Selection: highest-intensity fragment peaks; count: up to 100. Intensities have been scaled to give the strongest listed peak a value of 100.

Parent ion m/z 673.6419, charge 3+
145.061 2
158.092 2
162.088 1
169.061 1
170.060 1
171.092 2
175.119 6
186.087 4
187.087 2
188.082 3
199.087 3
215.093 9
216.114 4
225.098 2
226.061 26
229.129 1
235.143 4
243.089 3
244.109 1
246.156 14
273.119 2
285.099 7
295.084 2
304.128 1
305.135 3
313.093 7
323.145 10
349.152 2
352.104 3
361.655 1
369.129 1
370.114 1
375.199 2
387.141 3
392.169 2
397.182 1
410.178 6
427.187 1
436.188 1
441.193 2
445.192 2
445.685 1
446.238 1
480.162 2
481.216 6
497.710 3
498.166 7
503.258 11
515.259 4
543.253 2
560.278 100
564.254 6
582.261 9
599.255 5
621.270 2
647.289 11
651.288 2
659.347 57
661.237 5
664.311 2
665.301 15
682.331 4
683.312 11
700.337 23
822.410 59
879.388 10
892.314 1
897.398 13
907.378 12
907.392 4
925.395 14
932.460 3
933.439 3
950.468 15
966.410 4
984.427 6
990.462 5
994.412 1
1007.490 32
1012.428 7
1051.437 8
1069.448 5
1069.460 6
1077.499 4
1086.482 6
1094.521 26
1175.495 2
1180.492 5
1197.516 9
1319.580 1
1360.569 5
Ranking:
- [Formyl]-ASQGWGM[Oxidation]GIHQYQLNER | very low, 20%
- AS[Formyl]QGWGM[Oxidation]GIHQYQLNER | very low, 15%
- anything else | moderate, 65%
The peaks do not settle the modification site.
Observed mass: 2017.904 Da
Peak identities for the first candidate:
y1-NH3	158.092
b2-H2O	169.061
y1	175.119
int. SQG	273.119
b11²⁺	599.255
y5	659.347
y6	822.410
y7-H2O	932.460
y7-NH3	933.439
y7	950.468
b10-H2O	1051.437
b10	1069.448
b11-NH3	1180.492
b11	1197.516
b12	1360.569

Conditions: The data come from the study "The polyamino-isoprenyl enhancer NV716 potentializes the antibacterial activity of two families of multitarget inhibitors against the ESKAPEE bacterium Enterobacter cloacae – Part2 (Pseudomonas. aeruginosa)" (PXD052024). Sampled organism(s): Pseudomonas aeruginosa BWHPSA046. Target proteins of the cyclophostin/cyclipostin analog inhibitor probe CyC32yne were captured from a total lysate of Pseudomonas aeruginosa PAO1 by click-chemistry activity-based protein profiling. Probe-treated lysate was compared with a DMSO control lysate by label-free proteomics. Digest: trypsin. Data acquired on Q Exactive Plus. Where isotope peaks gave a fragment's charge, it was converted to its singly charged m/z.